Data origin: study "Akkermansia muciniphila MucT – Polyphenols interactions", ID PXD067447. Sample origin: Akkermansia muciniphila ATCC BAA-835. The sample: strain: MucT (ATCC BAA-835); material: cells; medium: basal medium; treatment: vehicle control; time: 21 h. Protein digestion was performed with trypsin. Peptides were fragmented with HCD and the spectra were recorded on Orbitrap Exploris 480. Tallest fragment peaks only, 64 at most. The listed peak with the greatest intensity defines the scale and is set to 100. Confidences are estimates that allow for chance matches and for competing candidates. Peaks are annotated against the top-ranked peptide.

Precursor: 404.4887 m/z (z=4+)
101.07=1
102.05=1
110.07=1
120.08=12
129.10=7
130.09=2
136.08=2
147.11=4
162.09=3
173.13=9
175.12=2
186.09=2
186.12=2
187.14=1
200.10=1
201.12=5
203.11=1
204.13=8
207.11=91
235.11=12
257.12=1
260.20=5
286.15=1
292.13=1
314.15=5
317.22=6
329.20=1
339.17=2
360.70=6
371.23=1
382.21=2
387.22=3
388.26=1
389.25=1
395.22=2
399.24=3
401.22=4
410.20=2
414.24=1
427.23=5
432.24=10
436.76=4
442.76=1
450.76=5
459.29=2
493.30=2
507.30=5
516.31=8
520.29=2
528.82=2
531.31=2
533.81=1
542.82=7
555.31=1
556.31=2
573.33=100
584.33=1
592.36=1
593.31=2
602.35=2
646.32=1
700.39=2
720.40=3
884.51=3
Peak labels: 147.11 (y1), 204.13 (y2), 317.22 (y3), 432.24 (y4), 531.31 (y5), 602.35 (y6), 201.12 (b2), 401.22 (b7++), 450.76 (b8++), 507.30 (b9++), 542.82 (b10++), 592.36 (b11++), 129.10 (y1-H2O), 130.09 (y1-NH3), 186.12 (y2-H2O), 414.24 (y4-H2O), 533.81 (b10-H2O++), 173.13 (a2), 110.07 (Imm-H)
Match: TVTKHPHVLAVDLGK, confident, 99%
Mods: none | Molecular formula: C73H123N21O20 | Calculated monoisotopic mass: 1613.9253 Da | Matched intensity: 21% | Bond coverage: 9 of 14 | Species: Akkermansia muciniphila | Stretches of unproven order: T1-V2, T3-H7
Likely also present: SFGGAQLK, 2+, precursor 404.22. Ions: 235.11 (b2), 260.20 (y2), 292.13 (b3), 388.26 (y3), 459.29 (y4), 516.31 (y5), 573.33 (y6), 720.40 (y7)